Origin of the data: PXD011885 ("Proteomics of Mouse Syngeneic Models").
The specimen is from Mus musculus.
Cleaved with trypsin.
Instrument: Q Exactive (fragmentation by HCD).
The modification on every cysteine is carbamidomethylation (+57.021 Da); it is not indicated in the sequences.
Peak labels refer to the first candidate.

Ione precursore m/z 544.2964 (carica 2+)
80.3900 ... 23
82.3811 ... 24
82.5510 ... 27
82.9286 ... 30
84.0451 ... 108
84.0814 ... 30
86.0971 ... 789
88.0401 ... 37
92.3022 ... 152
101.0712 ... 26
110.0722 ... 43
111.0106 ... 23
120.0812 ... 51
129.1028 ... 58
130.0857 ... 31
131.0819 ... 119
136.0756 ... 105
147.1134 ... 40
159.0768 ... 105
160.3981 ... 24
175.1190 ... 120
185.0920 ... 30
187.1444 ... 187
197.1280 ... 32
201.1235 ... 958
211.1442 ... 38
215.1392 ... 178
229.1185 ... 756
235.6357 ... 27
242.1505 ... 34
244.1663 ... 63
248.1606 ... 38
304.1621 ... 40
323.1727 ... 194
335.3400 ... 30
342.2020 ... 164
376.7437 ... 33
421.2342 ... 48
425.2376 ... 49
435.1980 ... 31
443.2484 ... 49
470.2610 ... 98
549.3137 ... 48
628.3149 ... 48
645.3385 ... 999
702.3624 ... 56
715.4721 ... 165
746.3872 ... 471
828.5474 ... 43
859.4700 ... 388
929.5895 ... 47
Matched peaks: y1 (175.12); y2 (304.16); y3 (435.20); y5 (645.34); y5++ (323.17); y6 (746.39); y7 (859.47); b2 (229.12); b3 (342.20); b4 (443.25); y5-NH3 (628.31); y7-H2O++ (421.23); b4-H2O (425.24); a1 (88.04); a2 (201.12); int LT-CO (187.14); int LT-H2O (197.13); int PL (211.14); int LT (215.14); immonium E-H2O (84.05); immonium L/I (86.10)
Best match: DLLTPLMER
Certainty: 0.99
PTMs: none
Formula: C47H82N12O15S
Theoretical neutral mass: 1086.5743 Da
Precursor error: +3.6 ppm
Matched intensity: 78%
Cleavages seen: 6 of 8
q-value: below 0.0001
Protein's organism: Mus musculus
Observed mass: 1086.578 Da
Order taken from the database: D1-L2, P5-L6